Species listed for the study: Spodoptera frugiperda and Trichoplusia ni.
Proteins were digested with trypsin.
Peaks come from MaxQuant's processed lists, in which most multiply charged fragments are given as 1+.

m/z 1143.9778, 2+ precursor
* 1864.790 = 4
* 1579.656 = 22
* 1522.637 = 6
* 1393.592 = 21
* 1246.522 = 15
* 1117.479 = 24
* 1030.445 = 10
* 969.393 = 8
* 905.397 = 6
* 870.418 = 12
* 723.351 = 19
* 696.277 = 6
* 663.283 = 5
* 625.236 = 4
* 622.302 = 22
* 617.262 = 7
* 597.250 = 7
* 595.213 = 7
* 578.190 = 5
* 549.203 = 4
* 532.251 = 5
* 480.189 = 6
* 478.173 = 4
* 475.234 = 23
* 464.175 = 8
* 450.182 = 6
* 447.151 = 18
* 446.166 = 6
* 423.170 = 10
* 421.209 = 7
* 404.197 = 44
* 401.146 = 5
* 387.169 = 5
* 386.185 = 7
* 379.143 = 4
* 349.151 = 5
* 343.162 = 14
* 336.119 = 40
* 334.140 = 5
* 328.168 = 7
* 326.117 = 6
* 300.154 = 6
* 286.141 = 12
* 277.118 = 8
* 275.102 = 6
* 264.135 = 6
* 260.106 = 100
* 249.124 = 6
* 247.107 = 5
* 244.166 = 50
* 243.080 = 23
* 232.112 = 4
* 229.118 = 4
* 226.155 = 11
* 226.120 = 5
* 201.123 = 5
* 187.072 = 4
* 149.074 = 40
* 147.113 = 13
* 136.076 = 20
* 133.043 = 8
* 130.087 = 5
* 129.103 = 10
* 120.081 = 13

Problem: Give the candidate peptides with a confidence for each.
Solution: MQYGDLGEFESC(+57.02)FTFAC(+57.02)PK
Confidence: 0.99
Alternative assignments: n/a

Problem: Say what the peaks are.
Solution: 120.081 = immonium F | 129.103 = y1-H2O | 130.087 = y1-NH3 | 133.043 = immonium C(cam) | 136.076 = immonium Y | 147.113 = y1 | 187.072 = internal GE | 201.123 = internal DL-CO | 226.155 = y2-H2O | 229.118 = internal DL | 232.112 = a2 | 243.080 = b2-NH3 | 244.166 = y2 | 249.124 = internal FT | 260.106 = b2 | 277.118 = internal EF | 286.141 = internal GDL | 300.154 = internal LGE | 334.140 = internal GEF | 336.119 = internal YGD | 343.162 = internal GDLG | 349.151 = internal QYG | 379.143 = internal FAC(+57.02) | 386.185 = y3-H2O | 387.169 = y3-NH3 | 404.197 = y3 | 423.170 = b3 | 464.175 = internal QYGD | 475.234 = y4 | 480.189 = b4 | 578.190 = b5-NH3 | 595.213 = b5 | 622.302 = y5 | 723.351 = y6 | 870.418 = y7 | 1030.445 = y8 | 1117.479 = y9 | 1246.522 = y10 | 1393.592 = y11 | 1522.637 = y12 | 1579.656 = y13 | 1864.790 = y16

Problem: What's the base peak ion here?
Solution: m/z: 260.106 | Ion: b2 | Description: the first 2 residues (MQ), charge 1+